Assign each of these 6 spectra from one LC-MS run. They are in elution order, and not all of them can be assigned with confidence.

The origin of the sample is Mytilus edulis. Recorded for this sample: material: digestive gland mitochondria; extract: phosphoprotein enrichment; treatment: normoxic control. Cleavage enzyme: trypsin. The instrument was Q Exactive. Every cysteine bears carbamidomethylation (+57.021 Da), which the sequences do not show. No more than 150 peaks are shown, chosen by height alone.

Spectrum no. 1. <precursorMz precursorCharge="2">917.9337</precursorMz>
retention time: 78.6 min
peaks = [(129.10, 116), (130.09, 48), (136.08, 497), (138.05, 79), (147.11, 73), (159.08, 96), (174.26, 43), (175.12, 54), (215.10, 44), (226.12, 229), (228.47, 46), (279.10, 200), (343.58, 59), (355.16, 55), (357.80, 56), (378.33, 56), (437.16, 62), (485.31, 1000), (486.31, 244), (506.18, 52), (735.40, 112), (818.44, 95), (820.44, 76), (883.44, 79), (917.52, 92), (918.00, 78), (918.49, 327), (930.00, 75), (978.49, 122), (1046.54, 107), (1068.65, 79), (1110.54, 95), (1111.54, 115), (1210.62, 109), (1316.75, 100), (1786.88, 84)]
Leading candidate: SAYDSTVEVM[Oxidation]SYPQIK picked at isotope +1
Estimated confidence: high
Modified residues: oxidation on M10
From protein: ATP citrate synthase (MEDL_46335, A0A8S3TIU1)
Protein positions: 653-668
Neutral mass: 1833.853 Da (M+1 peak)
Residues whose order the peaks leave open: S1-A2, Y3-D4, S5-V7, E8-M10, S11-Y12, P13-I15
Matched peaks: y4 = 485.31, Imm-Y = 136.08, y4 13C = 486.31, PQ internal = 226.12, YD internal = 279.10, y1-H2O = 129.10, y9 13C = 1111.54, y6 = 735.40, y9-CH4SO = 1046.54, b2 = 159.08, y9 = 1110.54, y1 = 147.11, b4 = 437.16, b5-H2O = 506.18, y1-NH3 = 130.09

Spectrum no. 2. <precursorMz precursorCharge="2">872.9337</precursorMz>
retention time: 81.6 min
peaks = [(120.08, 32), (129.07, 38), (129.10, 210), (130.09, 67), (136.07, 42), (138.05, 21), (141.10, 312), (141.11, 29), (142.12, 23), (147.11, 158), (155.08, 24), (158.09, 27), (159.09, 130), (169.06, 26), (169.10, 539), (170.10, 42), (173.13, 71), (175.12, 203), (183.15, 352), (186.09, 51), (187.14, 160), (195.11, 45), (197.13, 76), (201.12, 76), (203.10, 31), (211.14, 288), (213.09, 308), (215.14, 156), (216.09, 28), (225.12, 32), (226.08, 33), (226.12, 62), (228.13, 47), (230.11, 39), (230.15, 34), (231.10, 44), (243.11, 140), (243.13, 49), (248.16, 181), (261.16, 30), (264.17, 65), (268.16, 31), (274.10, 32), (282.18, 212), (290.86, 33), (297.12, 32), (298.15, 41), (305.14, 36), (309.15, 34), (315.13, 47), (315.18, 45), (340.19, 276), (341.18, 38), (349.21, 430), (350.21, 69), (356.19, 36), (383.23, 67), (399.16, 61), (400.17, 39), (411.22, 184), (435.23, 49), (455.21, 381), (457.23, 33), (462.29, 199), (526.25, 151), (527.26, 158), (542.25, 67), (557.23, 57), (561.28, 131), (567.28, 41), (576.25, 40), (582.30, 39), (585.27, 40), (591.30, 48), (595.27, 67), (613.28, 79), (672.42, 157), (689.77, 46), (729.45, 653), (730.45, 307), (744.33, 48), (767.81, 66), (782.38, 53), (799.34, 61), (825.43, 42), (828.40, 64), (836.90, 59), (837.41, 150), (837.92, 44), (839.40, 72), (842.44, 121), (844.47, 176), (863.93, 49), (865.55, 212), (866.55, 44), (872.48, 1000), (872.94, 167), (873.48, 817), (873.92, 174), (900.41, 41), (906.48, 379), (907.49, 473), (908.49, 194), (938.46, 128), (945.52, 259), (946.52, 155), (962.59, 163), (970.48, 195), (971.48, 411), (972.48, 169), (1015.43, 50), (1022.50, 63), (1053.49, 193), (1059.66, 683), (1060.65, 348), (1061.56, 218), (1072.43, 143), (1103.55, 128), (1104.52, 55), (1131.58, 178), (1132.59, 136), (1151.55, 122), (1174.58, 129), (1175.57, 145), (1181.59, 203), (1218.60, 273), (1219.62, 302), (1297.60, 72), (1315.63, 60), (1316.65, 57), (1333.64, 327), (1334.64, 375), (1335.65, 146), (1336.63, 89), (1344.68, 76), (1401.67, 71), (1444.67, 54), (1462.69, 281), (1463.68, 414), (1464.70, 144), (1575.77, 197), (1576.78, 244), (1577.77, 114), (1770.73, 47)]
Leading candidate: APLEDSADTDGPLLTTK picked at isotope +1
Estimated confidence: very high
Modified residues: none
From protein: receptor protein-tyrosine kinase (MEDL_3471, A0A8S3PYB7)
Protein positions: 628-644
Neutral mass: 1743.853 Da (M+1 peak)
Residues whose order the peaks leave open: A7-D8, P12-L13
Matched peaks: y7 = 729.45, b2 = 169.10, y3 = 349.21, y14 13C = 1463.68, PLED internal = 455.21, y13 13C = 1334.64, y13 = 1333.64, a2 = 141.10, y7 13C = 730.45, y14 = 1462.69, PLE internal = 340.19, y12 = 1218.60, y9 = 945.52, y15 13C = 1576.78, b3 = 282.18, y1-H2O = 129.10, y4 = 462.29, y15 = 1575.77, b4 = 411.22, y2 = 248.16, y11 = 1131.58, y8 = 844.47, b5 13C = 527.26, y1 = 147.11, y6 = 672.42, y9 13C = 946.52, b5 = 526.25, y13 13C2 = 1335.65, y14 13C2 = 1464.70, b11 = 1072.43, y11 13C = 1132.59, b6 = 613.28, y3 13C = 350.21, a4 = 383.23, b6-H2O = 595.27, y1-NH3 = 130.09, b3-H2O = 264.17, y16-NH3^2+ = 828.40, b8 = 799.34, y13-H2O = 1315.63, y16^2+ = 836.90, y14-H2O = 1444.67, b10 = 1015.43, parent-NH3^2+ = 863.93, b2 13C = 170.10, y2-H2O = 230.15, DSA internal = 274.10, GPL internal = 268.16

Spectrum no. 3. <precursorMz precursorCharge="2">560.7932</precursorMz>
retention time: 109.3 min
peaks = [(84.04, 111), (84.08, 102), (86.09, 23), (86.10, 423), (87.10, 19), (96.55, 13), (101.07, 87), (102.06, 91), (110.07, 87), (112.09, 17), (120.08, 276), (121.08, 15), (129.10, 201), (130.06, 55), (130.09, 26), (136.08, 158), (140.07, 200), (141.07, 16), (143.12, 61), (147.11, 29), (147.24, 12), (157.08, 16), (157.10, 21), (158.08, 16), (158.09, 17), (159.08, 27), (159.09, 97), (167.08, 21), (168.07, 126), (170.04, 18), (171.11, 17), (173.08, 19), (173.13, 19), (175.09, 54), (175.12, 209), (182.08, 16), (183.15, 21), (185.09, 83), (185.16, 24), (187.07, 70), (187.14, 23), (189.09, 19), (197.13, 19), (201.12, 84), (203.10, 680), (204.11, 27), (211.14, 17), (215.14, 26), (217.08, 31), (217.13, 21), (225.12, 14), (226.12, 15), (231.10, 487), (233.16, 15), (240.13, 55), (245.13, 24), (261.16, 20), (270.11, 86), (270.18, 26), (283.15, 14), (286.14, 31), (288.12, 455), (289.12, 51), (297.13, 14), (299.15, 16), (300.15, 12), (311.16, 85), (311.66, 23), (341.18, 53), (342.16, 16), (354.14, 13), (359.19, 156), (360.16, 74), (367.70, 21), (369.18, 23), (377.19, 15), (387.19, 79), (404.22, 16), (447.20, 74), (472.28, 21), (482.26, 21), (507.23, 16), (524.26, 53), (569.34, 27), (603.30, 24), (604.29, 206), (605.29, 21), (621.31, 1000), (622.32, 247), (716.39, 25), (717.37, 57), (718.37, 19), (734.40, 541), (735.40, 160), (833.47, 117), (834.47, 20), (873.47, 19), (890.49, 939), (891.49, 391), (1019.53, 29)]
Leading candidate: TEGVLPFW[Oxidation]R
Estimated confidence: high
Modified residues: oxidation on W8
From protein: ADP/ATP translocase (MEDL_43957, A0A8S3TBB4)
Protein positions: 88-96
Neutral mass: 1119.572 Da
Residues whose order the peaks leave open: none
Matched peaks: y4 = 621.31, y7 = 890.49, a2 = 203.10, y5 = 734.40, b2 = 231.10, b3 = 288.12, Imm-L/I = 86.10, y7 13C = 891.49, Imm-F = 120.08, y4 13C = 622.32, y1 = 175.12, y4-NH3 = 604.29, GV-CO internal = 129.10, y5 13C = 735.40, y5-NH3^2+ = 359.19, y6 = 833.47, Imm-E-H2O = 84.04, Imm-W = 159.09, Imm-E = 102.06, b3-H2O = 270.11, y4^2+ = 311.16, b4 = 387.19, y2-NH3 = 360.16, PFW[Oxidation] internal = 447.20, EG internal = 187.07, y5-NH3 = 717.37, y3 = 524.26, b3 13C = 289.12, EGV internal = 286.14, y8 = 1019.53, a2 13C = 204.11, EG-CO internal = 159.08, GVL internal = 270.18, y4-H2O = 603.30, PF internal = 245.13, b4-H2O = 369.18, y4^2+ 13C = 311.66, b5-H2O = 482.26, LP-CO internal = 183.15, GV internal = 157.10, y5^2+ = 367.70, y4-NH3 13C = 605.29, PF-CO internal = 217.13, y6 13C = 834.47, y7-NH3 = 873.47, Imm-L/I 13C = 87.10, y5-NH3 13C = 718.37, Imm-R-NH3 = 112.09, LP internal = 211.14, y1-NH3 = 158.09, y3-NH3 = 507.23, Imm-F 13C = 121.08, y2 = 377.19

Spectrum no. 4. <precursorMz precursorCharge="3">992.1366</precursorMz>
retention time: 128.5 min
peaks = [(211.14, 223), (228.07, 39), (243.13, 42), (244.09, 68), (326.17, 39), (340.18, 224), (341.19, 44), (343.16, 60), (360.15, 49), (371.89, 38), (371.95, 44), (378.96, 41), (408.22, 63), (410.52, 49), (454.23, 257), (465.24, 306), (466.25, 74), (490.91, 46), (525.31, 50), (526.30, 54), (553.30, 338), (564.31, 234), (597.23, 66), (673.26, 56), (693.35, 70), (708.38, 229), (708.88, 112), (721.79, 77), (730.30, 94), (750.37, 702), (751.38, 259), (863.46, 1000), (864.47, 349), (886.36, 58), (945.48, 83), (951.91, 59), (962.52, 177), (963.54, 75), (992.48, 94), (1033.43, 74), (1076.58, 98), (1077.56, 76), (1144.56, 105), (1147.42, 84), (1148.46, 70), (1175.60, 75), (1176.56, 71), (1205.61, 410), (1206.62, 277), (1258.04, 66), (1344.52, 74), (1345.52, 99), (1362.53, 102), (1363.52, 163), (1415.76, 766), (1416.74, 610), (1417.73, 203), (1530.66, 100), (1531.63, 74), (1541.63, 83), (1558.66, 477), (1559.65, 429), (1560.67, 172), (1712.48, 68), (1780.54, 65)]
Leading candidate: GSNTCEVHFDNTPVPIENVIGEVGGGFK picked at isotope +1
Estimated confidence: high
Modified residues: only the fixed ones
From protein: Complex I assembly factor ACAD9, mitochondrial (MEDL_4068, A0A8S3PXC1)
Protein positions: 800-827
Neutral mass: 2973.388 Da (M+1 peak)
Residues whose order the peaks leave open: G1-T4, C5-D10, N11-T12, P15-I16, G25-K28
Matched peaks: y9 = 863.46, y14 = 1415.76, y8 = 750.37, b14 = 1558.66, b14 13C = 1559.65, y12 = 1205.61, y9 13C = 864.47, PIENV internal = 553.30, y5 = 465.24, y12 13C = 1206.62, y8 13C = 751.38, PIEN internal = 454.23, y6 = 564.31, y14^2+ = 708.38, PIE internal = 340.18, PI internal = 211.14, y10 = 962.52, y14^2+ 13C = 708.88, b12 = 1362.53, a14 = 1530.66, b12-NH3 = 1345.52, y11 = 1076.58, b13^2+ = 730.30, b10 = 1147.42, b14-NH3 = 1541.63, b13-NH3^2+ = 721.79, b12-H2O = 1344.52, y5 13C = 466.25, y7 = 693.35, EN internal = 244.09, y4 = 408.22, ENV internal = 343.16, b12-NH3^2+ = 673.26, b4 = 360.15, PIE internal 13C = 341.19, IE internal = 243.13

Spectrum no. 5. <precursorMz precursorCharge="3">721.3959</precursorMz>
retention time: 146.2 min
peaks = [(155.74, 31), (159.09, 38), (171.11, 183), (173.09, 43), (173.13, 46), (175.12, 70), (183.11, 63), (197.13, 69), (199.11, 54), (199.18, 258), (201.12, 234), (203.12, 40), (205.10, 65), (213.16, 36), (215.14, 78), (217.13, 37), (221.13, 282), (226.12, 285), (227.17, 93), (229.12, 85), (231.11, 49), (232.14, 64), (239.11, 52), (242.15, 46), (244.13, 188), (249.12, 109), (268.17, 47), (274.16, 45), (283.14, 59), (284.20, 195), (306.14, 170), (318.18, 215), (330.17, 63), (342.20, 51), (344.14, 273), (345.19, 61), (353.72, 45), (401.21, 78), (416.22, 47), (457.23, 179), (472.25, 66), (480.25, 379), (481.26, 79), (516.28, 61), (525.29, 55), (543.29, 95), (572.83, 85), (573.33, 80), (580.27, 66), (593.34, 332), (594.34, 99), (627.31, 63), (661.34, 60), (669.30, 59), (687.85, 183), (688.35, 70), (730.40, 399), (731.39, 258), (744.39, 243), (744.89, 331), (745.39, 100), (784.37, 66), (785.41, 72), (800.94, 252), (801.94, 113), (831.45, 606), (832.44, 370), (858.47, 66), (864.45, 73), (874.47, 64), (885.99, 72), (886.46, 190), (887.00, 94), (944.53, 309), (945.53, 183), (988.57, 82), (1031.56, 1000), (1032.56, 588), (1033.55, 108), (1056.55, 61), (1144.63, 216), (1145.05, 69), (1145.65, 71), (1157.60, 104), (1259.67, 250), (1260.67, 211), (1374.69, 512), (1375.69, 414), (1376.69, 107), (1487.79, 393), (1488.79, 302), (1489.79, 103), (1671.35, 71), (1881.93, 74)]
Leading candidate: AATFGLILDDISLTHLTFGR picked at isotope +1
Estimated confidence: very high
Modified residues: none
From protein: Prohibitin (MEDL_50108, A0A8S3U687)
Protein positions: 156-175
Neutral mass: 2161.166 Da (M+1 peak)
Residues whose order the peaks leave open: A1-T3, G5-L6, T17-F18
Matched peaks: y9 = 1031.56, y7 = 831.45, y9 13C = 1032.56, y12 = 1374.69, y12 13C = 1375.69, y6 = 730.40, y13 = 1487.79, y4 = 480.25, y5 = 593.34, y13^2+ 13C = 744.89, y8 = 944.53, y13 13C = 1488.79, b3-H2O = 226.12, TF-CO internal = 221.13, LDD internal = 344.14, LI-CO internal = 199.18, y14^2+ = 800.94, y11 = 1259.67, y13^2+ = 744.39, IS internal = 201.12, y10 = 1144.63, FGL internal = 318.18, y11 13C = 1260.67, GLI internal = 284.20, b3 = 244.13, y12^2+ = 687.85, GL internal = 171.11, y8 13C = 945.53, ILDD internal = 457.23, TFG internal = 306.14, TF internal = 249.12, y12 13C2 = 1376.69, y13 13C2 = 1489.79, y13^2+ 13C2 = 745.39, y5 13C = 594.34, b6-H2O = 543.29, LI internal = 227.17, y10^2+ = 572.83, LD internal = 229.12, y10^2+ 13C = 573.33, y4 13C = 481.26, LT internal = 215.14, y16^2+ = 885.99, y1 = 175.12, y12^2+ 13C = 688.35, LT-H2O internal = 197.13, FG internal = 205.10, y2 = 232.14, IS-H2O internal = 183.11, y9^2+ = 516.28, TH internal = 239.11, ILD internal = 342.20, TF-H2O internal = 231.11, y7^2+ = 416.22, IS-CO internal = 173.13, AT internal = 173.09

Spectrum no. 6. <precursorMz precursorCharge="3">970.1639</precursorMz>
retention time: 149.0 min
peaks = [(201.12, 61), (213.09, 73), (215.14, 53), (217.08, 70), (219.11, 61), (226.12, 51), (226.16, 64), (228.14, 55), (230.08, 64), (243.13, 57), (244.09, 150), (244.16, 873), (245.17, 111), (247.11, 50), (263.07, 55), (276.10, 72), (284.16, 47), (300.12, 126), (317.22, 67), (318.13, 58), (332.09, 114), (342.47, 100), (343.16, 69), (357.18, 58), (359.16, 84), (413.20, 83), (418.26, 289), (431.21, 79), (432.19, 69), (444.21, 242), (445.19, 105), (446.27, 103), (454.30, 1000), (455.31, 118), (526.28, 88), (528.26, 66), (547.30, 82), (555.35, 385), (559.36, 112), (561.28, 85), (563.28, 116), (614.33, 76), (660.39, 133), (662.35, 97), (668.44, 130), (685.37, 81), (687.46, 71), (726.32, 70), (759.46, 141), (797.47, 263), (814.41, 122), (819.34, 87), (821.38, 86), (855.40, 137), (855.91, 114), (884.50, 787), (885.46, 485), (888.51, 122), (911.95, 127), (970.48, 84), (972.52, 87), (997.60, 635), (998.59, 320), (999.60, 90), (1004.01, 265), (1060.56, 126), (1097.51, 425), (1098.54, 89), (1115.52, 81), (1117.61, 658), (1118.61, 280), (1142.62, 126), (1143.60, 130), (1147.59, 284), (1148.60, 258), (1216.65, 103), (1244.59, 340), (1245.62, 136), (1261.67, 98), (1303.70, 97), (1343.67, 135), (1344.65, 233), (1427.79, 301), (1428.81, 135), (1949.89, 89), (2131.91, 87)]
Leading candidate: GISSAFVCQGVQM[Oxidation]VSETLISEITPLPK picked at isotope +1
Estimated confidence: moderate
Other candidates: GISSAFVCQGVQ[Deamidated]M[Oxidation]VSETLISEITPLPK, very low; GISSAFVCQ[Deamidated]GVQM[Oxidation]VSETLISEITPLPK, very low
The 1 Da shift has two readings: isotope or deamidation.
From protein: SLC25A46 (MEDL_34671, A0A8S3SI59)
Protein positions: 119-145
Neutral mass: 2907.470 Da (M+1 peak)
Matched peaks (top candidate): y4 = 454.30, y2 = 244.16, y8 = 884.50, y9 = 997.60, y5 = 555.35, y13 = 1427.79, y7 = 797.47, y6 = 668.44, SET-H2O internal = 300.12, y4 13C = 455.31, b6 = 563.28, y2 13C = 245.17, b7 = 662.35, SETL internal = 431.21, GVQM[Oxidation] internal = 432.19, y2-H2O = 226.16, SET internal = 318.13